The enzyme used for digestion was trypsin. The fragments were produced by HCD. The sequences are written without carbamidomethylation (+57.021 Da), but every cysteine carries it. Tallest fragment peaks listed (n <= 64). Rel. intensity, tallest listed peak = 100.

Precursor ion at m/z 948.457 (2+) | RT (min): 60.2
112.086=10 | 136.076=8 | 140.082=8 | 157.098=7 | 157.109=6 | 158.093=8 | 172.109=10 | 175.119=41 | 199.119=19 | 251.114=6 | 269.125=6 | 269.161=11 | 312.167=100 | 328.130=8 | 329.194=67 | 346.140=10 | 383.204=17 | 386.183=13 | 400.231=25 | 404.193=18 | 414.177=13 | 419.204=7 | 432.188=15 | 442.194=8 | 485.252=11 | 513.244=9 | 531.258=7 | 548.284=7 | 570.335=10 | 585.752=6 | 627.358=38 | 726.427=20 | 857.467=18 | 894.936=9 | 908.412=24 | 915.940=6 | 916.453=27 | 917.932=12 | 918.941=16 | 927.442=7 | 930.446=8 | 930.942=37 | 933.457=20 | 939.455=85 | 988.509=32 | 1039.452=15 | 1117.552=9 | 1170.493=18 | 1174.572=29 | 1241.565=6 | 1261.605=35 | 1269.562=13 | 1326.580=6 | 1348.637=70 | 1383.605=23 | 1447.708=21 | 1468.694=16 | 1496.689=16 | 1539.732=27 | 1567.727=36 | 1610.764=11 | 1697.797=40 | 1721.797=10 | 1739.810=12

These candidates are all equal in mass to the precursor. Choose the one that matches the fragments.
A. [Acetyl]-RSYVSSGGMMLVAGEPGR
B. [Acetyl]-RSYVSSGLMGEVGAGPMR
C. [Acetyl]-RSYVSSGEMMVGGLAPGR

Answer: C

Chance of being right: 99%
Annotated peaks: imm R-NH3 (112.086), imm Y (136.076), internal VG (157.098), y1-H2O (157.109), y1-NH3 (158.093), y1 (175.119), b1 (199.119), b2-NH3 (269.125), y3-NH3 (312.167), y3 (329.194), y4-NH3 (383.204), y4 (400.231), b3-NH3 (432.188), b4-NH3 (531.258), b4 (548.284), y6 (570.335), b10 2+ (585.752), y7 (627.358), y8 (726.427), y9 (857.467), b8 (908.412), p-H2O 2+ (939.455), y10 (988.509), b9 (1039.452), y11 (1117.552), b10 (1170.493), y12 (1174.572), a11 (1241.565), y13 (1261.605), b11 (1269.562), b12 (1326.580), y14 (1348.637), b13 (1383.605), y15 (1447.708), a14 (1468.694), b14 (1496.689), a15 (1539.732), b15 (1567.727), y16 (1610.764), y17 (1697.797), b17 (1721.797)